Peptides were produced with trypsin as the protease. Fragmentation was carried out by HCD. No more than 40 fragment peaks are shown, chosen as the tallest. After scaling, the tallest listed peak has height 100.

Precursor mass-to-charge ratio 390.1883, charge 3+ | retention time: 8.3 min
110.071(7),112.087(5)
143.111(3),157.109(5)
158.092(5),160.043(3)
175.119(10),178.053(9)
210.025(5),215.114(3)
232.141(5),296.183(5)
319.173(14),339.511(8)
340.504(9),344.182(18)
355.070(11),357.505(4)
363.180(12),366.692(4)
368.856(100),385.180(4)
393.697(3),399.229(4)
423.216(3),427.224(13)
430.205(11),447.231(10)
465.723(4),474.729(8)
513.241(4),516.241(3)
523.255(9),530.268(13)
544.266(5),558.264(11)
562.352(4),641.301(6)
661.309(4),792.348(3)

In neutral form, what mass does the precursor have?
1167.543 Da, i.e. (m/z − 1.00728) × 3.

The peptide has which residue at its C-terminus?
R (arginine).

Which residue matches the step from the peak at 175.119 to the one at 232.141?
Delta = 57.022; match: glycine (G) (residue mass 57.021).

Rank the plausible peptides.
{"RRMMM[Oxidation]QSGR": "probable", "RRMM[Oxidation]MQSGR": "unlikely"}
Localization is not certain.

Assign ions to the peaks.
112.087 = Imm-R-17, 157.109 = b(2)^2, 158.092 = y(1)-17, 175.119 = y(1), 215.114 = y(2)-17, 232.141 = y(2), 296.183 = b(2)-17, 319.173 = y(3), 368.856 = parent-64^3, 427.224 = b(3)-17, 430.205 = y(4)-17, 447.231 = y(4), 530.268 = y(5)-64, 558.264 = b(4)-17, 661.309 = y(6)-64, 792.348 = y(7)-64

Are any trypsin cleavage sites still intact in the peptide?
Total missed: 2 (after R1 and R2).

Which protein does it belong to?
ADP/ATP translocase 1 (Slc25a4, P48962, Mus musculus), residues 236 to 244 (not unique: other genes encoding it, 3).

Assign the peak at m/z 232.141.
m/z 232.141 is due to y(2), that is, the last 2 residues (GR), charge 1+.

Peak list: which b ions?
b2.